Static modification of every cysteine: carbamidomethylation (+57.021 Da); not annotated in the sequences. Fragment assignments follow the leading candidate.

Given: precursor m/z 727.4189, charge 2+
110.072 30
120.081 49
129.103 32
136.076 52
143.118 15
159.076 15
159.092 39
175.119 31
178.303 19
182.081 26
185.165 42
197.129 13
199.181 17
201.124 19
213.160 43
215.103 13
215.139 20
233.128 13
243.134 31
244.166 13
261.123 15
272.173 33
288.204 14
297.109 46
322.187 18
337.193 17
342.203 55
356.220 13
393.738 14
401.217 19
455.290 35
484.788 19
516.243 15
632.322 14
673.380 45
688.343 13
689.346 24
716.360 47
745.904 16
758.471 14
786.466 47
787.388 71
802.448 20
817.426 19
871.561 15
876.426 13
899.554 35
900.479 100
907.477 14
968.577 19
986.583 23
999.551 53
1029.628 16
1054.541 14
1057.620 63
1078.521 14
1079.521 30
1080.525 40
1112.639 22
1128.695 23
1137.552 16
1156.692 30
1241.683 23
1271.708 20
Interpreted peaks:
y1: 175.12
a2: 185.17
b2: 213.16
y2: 272.17
b3: 342.20
int. LEL: 356.22
y3: 401.22
b4: 455.29
y4: 516.24
y6: 716.36
y8: 900.48
y9: 999.55
y10: 1112.64
y11: 1241.68
Likeliest peptide: VLELVLASLDEPR
Assignment confidence: firm
Mods: none
Chemical formula: C65H112N16O21
Calculated mass: 1452.8188 Da
Error: +3.1 ppm
Bond coverage: 9 of 12
Observed mass: 1452.823 Da

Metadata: Digest: trypsin. Recorded with HCD fragmentation (instrument: Orbitrap Fusion Lumos).